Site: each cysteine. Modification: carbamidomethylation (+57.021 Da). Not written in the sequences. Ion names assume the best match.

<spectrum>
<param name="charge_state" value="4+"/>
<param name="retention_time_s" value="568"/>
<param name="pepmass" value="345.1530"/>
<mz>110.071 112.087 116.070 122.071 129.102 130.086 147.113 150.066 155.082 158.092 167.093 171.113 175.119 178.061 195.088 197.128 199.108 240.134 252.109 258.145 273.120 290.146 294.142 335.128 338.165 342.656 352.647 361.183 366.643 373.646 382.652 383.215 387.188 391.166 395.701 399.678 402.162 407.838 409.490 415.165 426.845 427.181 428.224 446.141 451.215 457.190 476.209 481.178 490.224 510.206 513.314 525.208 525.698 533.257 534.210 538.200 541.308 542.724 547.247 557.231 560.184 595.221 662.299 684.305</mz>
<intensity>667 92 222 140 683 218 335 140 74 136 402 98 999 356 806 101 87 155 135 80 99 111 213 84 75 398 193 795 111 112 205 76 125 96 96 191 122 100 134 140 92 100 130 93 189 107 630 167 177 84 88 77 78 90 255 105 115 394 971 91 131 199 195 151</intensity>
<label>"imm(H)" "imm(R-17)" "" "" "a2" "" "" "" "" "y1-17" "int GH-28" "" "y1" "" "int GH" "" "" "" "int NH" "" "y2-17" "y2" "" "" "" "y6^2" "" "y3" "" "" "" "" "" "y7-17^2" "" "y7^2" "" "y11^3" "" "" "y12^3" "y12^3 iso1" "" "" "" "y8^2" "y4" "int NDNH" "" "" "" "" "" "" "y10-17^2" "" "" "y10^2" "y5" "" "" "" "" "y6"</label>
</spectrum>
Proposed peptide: VGHGNDNHADADR (confidence 99%)
Mods: none; Mass error: +0.8 ppm; Explained intensity: 61%; Protein: Phosphatidylinositol-3-phosphate phosphatase MTMR1 (MTMR1, Q13613); Residues: 485-497; Protein's organism: Homo sapiens; Neutral mass: 1376.583 Da; Order not shown by the fragments: G4-N5

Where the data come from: Sample species: Homo sapiens. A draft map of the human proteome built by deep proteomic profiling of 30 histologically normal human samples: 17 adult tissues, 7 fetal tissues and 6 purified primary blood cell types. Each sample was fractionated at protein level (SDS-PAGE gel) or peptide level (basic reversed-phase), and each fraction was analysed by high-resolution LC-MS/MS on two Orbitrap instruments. Digestion: trypsin. The fragments were produced by HCD.